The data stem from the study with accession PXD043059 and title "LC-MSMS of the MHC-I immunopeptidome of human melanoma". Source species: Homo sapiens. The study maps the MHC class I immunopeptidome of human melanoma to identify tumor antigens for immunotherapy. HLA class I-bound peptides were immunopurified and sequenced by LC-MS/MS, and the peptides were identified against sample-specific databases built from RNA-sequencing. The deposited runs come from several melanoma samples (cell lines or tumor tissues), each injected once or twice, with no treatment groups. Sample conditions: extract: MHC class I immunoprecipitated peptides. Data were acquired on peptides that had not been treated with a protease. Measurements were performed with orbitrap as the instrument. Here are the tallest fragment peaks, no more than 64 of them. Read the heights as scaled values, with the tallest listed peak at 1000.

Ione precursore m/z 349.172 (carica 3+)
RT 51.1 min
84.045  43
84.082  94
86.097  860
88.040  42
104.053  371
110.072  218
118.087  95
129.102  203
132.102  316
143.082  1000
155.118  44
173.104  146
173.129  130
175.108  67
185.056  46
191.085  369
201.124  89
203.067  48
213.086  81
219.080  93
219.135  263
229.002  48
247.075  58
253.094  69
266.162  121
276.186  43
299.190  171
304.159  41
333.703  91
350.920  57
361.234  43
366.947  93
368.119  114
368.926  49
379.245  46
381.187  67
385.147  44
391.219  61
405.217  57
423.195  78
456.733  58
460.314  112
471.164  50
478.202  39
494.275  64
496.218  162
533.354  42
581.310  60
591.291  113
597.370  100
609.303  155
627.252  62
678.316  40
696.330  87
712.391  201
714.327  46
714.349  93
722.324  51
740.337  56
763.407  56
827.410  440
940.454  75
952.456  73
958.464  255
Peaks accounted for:
84.082 → immonium K-NH3
86.097 → immonium L/I
88.040 → immonium D
104.053 → immonium M
110.072 → immonium H
132.102 → y1+
191.085 → a2+
201.124 → y2-H2O+
219.080 → b2+
219.135 → y2+
247.075 → int MD
253.094 → int DH
266.162 → int HK
299.190 → y5++
368.119 → int DDH
379.245 → int HKL
381.187 → int DHK
405.217 → y7-H2O++
460.314 → y4+
494.275 → int DHKL
496.218 → int DDHK
597.370 → y5+
712.391 → y6+
940.454 → y8-H2O+
958.464 → y8+
Peptide: SMDDHKLSL (99%)
Chemical formula: C43H72N12O16S
Monoisotopic mass: 1044.4910 Da
Explained intensity: 52%
Bond coverage: 7 of 8
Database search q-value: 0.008
Species: Homo sapiens
Order taken from the database: K6-L7